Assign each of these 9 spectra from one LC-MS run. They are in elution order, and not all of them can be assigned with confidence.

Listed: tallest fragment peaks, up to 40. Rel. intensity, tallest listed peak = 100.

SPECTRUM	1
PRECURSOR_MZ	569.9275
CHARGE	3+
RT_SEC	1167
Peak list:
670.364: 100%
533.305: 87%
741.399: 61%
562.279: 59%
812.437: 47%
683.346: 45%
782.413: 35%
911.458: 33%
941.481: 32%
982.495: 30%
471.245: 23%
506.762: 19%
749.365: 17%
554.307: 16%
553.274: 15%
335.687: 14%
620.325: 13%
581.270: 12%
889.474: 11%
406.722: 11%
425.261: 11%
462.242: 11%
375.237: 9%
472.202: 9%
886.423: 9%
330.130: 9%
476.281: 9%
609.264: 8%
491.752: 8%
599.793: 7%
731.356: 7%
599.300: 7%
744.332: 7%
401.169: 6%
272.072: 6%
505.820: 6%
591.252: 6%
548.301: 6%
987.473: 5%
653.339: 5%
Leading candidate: S(-h2o)YSC(pam)QVTHEGSTVEK (20%); or SYS(-h2o)C(pam)QVTHEGSTVEK (20%); or something else (60%)
Same sequence; the site is what is uncertain.
Identified fragments (best match): {"y11-NH3++": 599.30, "y6": 620.33, "y7-H2O": 731.36, "y7": 749.37, "y8": 886.42, "y9": 987.47}

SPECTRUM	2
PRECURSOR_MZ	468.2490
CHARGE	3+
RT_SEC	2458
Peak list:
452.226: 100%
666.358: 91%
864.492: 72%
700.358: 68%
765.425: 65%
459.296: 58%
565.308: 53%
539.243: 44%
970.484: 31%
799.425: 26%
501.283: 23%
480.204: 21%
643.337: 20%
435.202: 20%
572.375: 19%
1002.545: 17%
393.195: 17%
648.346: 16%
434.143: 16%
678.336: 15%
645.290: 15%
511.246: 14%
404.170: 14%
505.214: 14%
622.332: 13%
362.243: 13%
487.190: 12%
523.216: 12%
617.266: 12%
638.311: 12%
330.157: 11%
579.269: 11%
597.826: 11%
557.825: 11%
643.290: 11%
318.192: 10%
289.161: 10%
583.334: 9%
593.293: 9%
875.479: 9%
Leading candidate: NC(pam)LHVVTLYNR (99%)
PTMs: propionamide on C2
Theoretical neutral mass: 1401.7187 Da
Error: +4.6 ppm
Source protein: Glycogen phosphorylase, brain form (PYGB, P11216)
Residues: 580-590
Order not fixed by the main ion series: N1-C2, N10-R11
Identified fragments: {"y2": 289.16, "y3-NH3": 435.20, "y3": 452.23, "y8++": 501.28, "a4": 511.25, "b4": 539.24, "y9++": 557.83, "y4": 565.31, "b5": 638.31, "y5-H2O": 648.35, "y5": 666.36, "y6": 765.43, "y7": 864.49}

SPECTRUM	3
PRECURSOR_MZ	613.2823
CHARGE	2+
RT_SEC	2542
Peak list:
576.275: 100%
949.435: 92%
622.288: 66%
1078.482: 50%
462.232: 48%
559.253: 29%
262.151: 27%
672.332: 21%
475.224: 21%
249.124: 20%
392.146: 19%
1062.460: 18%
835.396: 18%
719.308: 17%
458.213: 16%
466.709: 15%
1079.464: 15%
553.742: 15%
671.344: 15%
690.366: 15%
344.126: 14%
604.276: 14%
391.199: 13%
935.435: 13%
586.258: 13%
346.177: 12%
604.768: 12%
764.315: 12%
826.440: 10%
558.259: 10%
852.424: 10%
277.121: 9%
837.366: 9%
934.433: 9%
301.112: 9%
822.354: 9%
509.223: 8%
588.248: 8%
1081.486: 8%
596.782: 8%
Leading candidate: FED(-h2o)YLNAESR (85%); or something else (15%)
PTMs: dehydration on D3
Theoretical neutral mass: 1224.5411 Da
Error: +7.3 ppm
Source protein: Septin-7 (SEPTIN7, Q16181)
Residues: 138-147
Order not fixed by the main ion series: Y4-L5, S9-R10
Identified fragments: {"a2": 249.12, "y2": 262.15, "b2": 277.12, "y3": 391.20, "y4": 462.23, "y8-NH3++": 466.71, "y8++": 475.22, "y5-H2O": 558.26, "y5-NH3": 559.25, "y5": 576.28, "p-H2O++": 604.28, "p-NH3++": 604.77, "y6-H2O": 671.34, "y6-NH3": 672.33, "y7-NH3": 835.40, "y7": 852.42, "y8": 949.44, "y9": 1078.48}

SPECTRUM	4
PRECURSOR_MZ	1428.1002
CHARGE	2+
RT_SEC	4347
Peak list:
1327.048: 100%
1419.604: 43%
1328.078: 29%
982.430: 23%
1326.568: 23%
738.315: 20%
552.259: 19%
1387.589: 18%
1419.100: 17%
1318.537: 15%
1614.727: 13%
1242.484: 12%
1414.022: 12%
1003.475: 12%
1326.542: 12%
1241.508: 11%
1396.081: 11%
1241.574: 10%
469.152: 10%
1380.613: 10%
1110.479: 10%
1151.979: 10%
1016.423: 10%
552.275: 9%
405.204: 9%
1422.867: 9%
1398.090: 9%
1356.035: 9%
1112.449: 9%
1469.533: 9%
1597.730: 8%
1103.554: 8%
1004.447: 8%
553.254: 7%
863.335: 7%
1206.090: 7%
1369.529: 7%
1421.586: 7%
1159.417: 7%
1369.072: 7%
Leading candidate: TTPQYM(ox)ENMEQVFEQ(deam)C(pam)QQFEEK (40%); or something else (60%)
Identified fragments: {"y3": 405.20, "y4": 552.26, "b6": 738.32, "y7": 982.43, "b9": 1112.45, "y20-NH3++": 1318.54, "y20++": 1327.05, "y21-NH3++": 1369.07, "b11": 1369.53, "y10": 1387.59, "p-H2O++": 1419.10, "p-NH3++": 1419.60, "y12": 1614.73}

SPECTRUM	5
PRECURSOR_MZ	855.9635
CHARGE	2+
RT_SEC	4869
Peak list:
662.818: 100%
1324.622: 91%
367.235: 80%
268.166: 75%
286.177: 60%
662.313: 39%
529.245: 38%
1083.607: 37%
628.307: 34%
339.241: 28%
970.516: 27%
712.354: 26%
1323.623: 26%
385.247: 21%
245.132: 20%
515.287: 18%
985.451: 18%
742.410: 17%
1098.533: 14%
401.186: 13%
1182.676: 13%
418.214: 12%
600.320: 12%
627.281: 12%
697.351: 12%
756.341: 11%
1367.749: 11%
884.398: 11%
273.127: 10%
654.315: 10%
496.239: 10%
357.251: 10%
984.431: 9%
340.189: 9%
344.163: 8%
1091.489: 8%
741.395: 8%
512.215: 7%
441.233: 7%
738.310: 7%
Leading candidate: (fo)-MIAGQVLDINLAAEPK (85%); or something else (15%)
PTMs: formylation on the N-terminus
Theoretical neutral mass: 1709.9022 Da
Error: +6.0 ppm
Source protein: Heterogeneous nuclear ribonucleoproteins C1/C2 (HNRNPC, P07910)
Residues: 74-89
Order not fixed by the main ion series: M1-I2, D8-I9, N10-L11, A12-K16
Identified fragments: {"a2": 245.13, "b2": 273.13, "b3": 344.16, "b4": 401.19, "b5-NH3": 512.22, "y5": 515.29, "b5": 529.25, "a6": 600.32, "b6": 628.31, "b7": 741.40, "y7": 742.41, "y9": 970.52, "y10": 1083.61, "y11": 1182.68, "y13": 1367.75}

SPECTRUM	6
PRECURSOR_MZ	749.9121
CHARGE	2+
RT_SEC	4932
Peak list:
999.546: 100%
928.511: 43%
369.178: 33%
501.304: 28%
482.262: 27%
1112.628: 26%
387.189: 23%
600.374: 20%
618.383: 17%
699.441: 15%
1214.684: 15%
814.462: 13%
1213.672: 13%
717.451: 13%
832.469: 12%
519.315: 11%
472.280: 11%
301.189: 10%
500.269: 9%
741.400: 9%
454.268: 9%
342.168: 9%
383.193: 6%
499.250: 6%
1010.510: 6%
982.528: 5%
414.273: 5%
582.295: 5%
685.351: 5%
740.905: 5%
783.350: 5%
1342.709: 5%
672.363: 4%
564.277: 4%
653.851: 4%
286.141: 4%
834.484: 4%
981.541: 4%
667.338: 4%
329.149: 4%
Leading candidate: no peptide assigned

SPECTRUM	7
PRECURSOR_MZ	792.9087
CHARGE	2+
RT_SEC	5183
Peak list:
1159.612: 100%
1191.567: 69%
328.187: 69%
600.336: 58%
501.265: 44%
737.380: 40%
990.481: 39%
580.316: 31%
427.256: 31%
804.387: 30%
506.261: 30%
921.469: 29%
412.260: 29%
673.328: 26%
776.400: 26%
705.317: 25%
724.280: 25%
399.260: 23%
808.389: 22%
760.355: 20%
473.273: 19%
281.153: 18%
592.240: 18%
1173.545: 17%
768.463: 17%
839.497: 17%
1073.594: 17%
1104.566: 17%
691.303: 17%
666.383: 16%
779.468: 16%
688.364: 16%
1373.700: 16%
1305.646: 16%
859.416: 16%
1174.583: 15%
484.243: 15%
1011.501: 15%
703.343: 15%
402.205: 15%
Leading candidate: TSVNVVGDSFGAGIVY (85%); or something else (15%)
PTMs: none
Theoretical neutral mass: 1583.7831 Da
Error: +12.4 ppm
Source protein: Excitatory amino acid transporter 2 (SLC1A2, P43004)
Residues: 479-494
Order not fixed by the main ion series: T1-N4, G7-S9, F10-G13, V15-Y16
Identified fragments: {"y2": 281.15, "b4": 402.21, "a5": 473.27, "b5-NH3": 484.24, "b5": 501.27, "b6": 600.34, "b9": 859.42, "b13-H2O": 1173.55, "b13": 1191.57}

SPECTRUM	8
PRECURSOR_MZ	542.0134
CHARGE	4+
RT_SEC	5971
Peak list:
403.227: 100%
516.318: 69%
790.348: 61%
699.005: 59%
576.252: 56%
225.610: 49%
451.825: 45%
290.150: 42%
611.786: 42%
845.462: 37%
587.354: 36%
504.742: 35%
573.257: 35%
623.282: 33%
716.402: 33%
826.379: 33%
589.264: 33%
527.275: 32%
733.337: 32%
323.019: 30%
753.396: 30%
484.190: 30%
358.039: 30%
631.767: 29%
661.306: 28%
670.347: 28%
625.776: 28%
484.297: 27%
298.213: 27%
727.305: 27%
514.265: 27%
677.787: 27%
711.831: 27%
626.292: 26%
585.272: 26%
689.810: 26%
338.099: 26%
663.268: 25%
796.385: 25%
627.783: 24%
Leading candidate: ALINADELASDVAGAEALLDR with a calcium ion in place of two protons (+37.947 Da); the site is not settled (40%); or something else (60%)
Identified fragments: {"y2": 290.15, "b3": 298.21, "y3": 403.23, "y4": 516.32, "y5": 587.35, "y12++": 627.78, "y6": 716.40}

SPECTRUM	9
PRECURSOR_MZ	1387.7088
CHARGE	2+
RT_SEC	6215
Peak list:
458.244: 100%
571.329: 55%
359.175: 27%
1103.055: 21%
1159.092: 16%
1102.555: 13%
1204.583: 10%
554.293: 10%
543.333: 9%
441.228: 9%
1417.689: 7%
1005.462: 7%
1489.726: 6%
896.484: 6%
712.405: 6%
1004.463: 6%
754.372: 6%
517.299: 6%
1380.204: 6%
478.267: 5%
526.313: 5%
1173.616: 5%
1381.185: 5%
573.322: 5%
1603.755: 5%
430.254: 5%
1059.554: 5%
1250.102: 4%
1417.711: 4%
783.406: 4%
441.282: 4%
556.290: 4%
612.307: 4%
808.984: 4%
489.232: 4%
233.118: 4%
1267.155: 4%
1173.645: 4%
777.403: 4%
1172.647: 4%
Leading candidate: NIMVIPDLYLNAGGVTVSYFEW(diox)LK (55%); or something else (45%)
Identified fragments: {"b3": 359.18, "b4": 458.24, "y3": 478.27, "internal PDLY": 489.23, "a5": 543.33, "b5-NH3": 554.29, "b5": 571.33, "y5": 754.37, "b7": 783.41, "b8": 896.48, "y7": 1004.46, "y7 iso1": 1005.46, "b9": 1059.55, "y19++": 1102.56, "y19++ iso1": 1103.06, "y20++": 1159.09, "b10": 1172.65, "b10 iso1": 1173.65, "y9": 1204.58, "y12": 1417.69}

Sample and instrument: The sample analysed here came from Homo sapiens. Sample conditions: material: cerebral cortex; clinical group: chronic traumatic encephalopathy; extract: sarkosyl-insoluble fraction. Digested with trypsin. Mass spectrometer used: timsTOF Pro.